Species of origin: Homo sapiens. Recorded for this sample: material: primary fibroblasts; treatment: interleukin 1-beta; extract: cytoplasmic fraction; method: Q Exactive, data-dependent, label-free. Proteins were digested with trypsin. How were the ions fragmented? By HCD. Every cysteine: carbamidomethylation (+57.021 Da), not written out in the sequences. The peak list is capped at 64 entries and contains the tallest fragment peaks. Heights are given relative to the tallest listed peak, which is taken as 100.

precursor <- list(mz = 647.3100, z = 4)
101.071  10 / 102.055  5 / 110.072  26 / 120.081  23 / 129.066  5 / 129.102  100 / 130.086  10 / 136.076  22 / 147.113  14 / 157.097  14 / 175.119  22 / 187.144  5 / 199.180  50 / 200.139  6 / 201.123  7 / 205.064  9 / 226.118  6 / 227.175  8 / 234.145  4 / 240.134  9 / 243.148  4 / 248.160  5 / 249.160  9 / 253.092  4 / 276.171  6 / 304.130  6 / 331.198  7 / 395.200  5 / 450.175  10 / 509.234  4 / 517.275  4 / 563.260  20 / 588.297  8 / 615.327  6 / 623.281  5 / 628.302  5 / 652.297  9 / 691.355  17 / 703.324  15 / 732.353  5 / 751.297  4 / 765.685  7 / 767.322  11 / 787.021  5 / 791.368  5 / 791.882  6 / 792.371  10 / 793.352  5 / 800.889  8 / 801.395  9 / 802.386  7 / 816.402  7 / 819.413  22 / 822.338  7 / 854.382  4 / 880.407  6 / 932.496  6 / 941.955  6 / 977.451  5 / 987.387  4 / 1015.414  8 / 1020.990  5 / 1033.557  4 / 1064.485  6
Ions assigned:
ion	m/z
a2	129.102
imm H	110.072
y1	175.119
y6	819.413
y4	563.260
y5	691.355
b2	157.097
y13-NH3++	792.371
imm Q	101.071
y3	450.175
int M[+15.9949]G	205.064
y6-H2O	801.395
b3-CH4SO	240.134
y13++	800.889
y6-NH3	802.386
b3	304.130
int PQ	226.118
y7	932.496
y16++	941.955
y13-H2O++	791.882
imm E	102.055
y18++	1020.990
int AG	129.066
y12++	732.353
y16+++	628.302
y8++	517.275
Hits:
1. GVM[+15.9949]GGQSAGPQHTEAETIQKLCDR - firm
Mods: oxidation on M3 | Molecular formula: C104H172N34O39S2 | Error: +5.7 ppm | Protein's organism: Homo sapiens | Residues whose order the peaks leave open: G1-V2, G4-Q6, S7-A8, G9-Q11, T13-E16, C22-D23